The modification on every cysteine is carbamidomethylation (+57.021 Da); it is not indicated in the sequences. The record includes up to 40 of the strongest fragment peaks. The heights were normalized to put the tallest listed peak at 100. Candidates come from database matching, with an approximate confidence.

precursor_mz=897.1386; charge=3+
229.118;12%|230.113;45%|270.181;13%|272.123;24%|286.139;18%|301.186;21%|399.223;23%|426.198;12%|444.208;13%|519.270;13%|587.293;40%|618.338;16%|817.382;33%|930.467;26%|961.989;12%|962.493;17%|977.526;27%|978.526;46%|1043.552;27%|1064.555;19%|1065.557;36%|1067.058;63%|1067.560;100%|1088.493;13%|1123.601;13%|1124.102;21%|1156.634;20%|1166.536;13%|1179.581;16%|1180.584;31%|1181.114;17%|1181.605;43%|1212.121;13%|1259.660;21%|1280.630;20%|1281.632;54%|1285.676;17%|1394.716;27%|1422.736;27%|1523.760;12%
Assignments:
587.293 → y4
817.382 → y6 +TE
930.467 → y7 +I
1043.552 → y8 +L
1156.634 → y9 +I
1285.676 → y10 +E
1422.736 → y11 +H
961.989 → y15^2
1067.058 → y17^2 +PL
1123.601 → y18^2 +L
1181.114 → y19^2 +D
230.113 → b3 +TAG
444.208 → b5 +VD
426.198 → b5-18
978.526 → b18-18^2
272.123 → internal GVD
962.493 → y15^2 iso1
1067.560 → y17^2 iso1
1124.102 → y18^2 iso1
ID: TAGVDLPLWGEKHEILITEPWER
Confidence in the match: 99%
Also possible: none close
Modifications: none
Chemical formula: C124H189N31O36
Mass error: +1.0 ppm
Backbone bonds with an ion: 12 of 22
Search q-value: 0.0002
From protein: Proline dehydrogenase, beta subunit (COPRO5265_1206, B5Y9R7)
Position in protein: 215-237
Organism: Coprothermobacter proteolyticus
Residues the ladder does not order: T1-G3, P7-L8, W9-K12, T18-E19, P20-R23
Apparently also in the isolation window: IGVELTDSPYVVVNMR, 2+, precursor 896.47. Ions: b3 270.181, b4 399.223, y4 519.270, y5 618.338, y8 977.526, y9 1064.555, y10 1179.581, y11 1280.630

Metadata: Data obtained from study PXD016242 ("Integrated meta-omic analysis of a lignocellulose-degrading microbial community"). Conditions of this sample: organism: SEM1b microbial consortium (Ruminiclostridium thermocellum, Coprothermobacter proteolyticus, Methanothermobacter thermautotrophicus and others); material: cells from culture; medium: spruce cellulose medium; time: 18 h. Proteins were digested with trypsin. MS/MS on Q Exactive, fragmentation by HCD.